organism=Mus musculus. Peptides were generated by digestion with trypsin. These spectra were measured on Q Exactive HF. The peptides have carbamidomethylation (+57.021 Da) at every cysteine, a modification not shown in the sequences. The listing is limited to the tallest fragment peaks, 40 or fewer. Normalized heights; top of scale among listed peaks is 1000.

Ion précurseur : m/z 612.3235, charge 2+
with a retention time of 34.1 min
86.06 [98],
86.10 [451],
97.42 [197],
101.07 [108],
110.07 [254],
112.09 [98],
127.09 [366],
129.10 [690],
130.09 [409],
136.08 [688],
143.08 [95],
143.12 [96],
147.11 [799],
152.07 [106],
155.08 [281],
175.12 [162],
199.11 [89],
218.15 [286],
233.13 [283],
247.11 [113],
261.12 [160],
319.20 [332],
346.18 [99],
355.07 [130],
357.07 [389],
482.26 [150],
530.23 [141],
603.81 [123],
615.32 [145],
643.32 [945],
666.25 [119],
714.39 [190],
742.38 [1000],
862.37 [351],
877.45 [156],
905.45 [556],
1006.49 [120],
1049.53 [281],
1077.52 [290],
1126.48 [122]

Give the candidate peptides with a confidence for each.
RDGSNIVYTAK
Est. probability: 99%

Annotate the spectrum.
immonium L/I (86.10); immonium R-NH3 (112.09); y1-H2O (129.10); y1-NH3 (130.09); immonium Y (136.08); y1 (147.11); y2 (218.15); y3 (319.20); y4 (482.26); b5 (530.23); precursor-NH3 2+ (603.81); a6 (615.32); b6 (643.32); a7 (714.39); b7 (742.38); a8 (877.45); b8 (905.45); b9 (1006.49); y10-H2O (1049.53)

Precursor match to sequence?
The calculated m/z is 612.3226, so the error is +1.5 ppm.

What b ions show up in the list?
b5, b6, b7, b8 and b9.

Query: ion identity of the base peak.
m/z 742.38 is identified as b7, representing the first 7 residues (RDGSNIV), charge 1+.